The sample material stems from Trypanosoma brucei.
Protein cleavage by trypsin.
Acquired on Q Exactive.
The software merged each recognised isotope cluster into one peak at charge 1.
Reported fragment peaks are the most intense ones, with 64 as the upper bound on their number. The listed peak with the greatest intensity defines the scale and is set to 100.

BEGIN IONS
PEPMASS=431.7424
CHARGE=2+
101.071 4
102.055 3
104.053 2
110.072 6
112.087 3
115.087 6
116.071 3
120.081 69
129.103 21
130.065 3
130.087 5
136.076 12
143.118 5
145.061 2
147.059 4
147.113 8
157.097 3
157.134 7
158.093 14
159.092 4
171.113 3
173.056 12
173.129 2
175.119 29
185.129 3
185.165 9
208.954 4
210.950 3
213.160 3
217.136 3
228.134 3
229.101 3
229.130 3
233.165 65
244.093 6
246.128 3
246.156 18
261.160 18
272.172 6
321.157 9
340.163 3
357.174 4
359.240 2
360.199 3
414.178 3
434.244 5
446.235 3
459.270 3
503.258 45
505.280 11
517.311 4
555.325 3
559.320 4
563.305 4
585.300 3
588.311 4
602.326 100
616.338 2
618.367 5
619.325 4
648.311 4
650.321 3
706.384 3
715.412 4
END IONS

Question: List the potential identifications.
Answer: FIVGAEAR - confident

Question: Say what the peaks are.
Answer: imm E 102.055, imm R-NH3 112.087, imm F 120.081, VG-CO internal 129.103, VG internal 157.097, y1-NH3 158.093, y1 175.119, IV-CO internal 185.165, IV internal 213.160, VGA internal 228.134, y2-NH3 229.130, a2 233.165, y2 246.156, b2 261.160, y4 446.235, y5 503.258, y6-NH3 585.300, y6 602.326, y7 715.412

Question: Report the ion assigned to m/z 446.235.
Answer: For m/z 446.235, the assignment is y4: the last 4 residues (AEAR), charge 1+.